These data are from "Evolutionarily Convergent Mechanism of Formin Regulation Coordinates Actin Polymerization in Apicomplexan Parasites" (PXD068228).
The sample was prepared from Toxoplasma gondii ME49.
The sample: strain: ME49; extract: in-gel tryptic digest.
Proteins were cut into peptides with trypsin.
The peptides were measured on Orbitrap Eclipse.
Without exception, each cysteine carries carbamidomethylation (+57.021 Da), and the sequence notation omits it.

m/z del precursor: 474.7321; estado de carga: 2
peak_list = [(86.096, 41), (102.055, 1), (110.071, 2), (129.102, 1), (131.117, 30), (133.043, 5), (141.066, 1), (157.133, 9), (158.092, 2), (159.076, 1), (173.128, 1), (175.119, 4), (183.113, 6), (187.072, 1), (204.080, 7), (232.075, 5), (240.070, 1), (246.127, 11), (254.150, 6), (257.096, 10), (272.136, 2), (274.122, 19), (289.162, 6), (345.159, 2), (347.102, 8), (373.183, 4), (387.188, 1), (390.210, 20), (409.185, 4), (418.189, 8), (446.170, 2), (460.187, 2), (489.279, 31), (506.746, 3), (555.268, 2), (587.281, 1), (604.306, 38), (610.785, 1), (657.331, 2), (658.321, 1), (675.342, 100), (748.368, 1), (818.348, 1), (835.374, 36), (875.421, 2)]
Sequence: LCADVTGGR
Match confidence: confident
Modifications: only the fixed ones
Elemental formula: C37H65N13O14S
Theoretical neutral mass: 947.4495 Da
Intensity explained: 83%
Source protein: COPI associated protein, putative (TGME49_260500, A0A125YRL0)
Protein positions: 223-231
Observed mass: 947.450 Da
Peak identities:
- 86.10: imm L/I
- 133.04: imm C(cam)
- 141.07: internal TG-H2O
- 158.09: y1-NH3+
- 159.08: internal TG
- 175.12: y1+
- 187.07: internal AD
- 204.08: internal CA-CO
- 232.08: internal CA
- 246.13: a2+
- 272.14: y3-NH3+
- 274.12: b2+
- 289.16: y3+
- 345.16: b3+
- 347.10: internal CAD
- 373.18: y4-NH3+
- 387.19: internal ADVT
- 390.21: y4+
- 409.19: y8-H2O++
- 418.19: y8++
- 446.17: internal CADV
- 460.19: b4+
- 489.28: y5+
- 587.28: y6-NH3+
- 604.31: y6+
- 657.33: y7-H2O+
- 658.32: y7-NH3+
- 675.34: y7+
- 818.35: y8-NH3+
- 835.37: y8+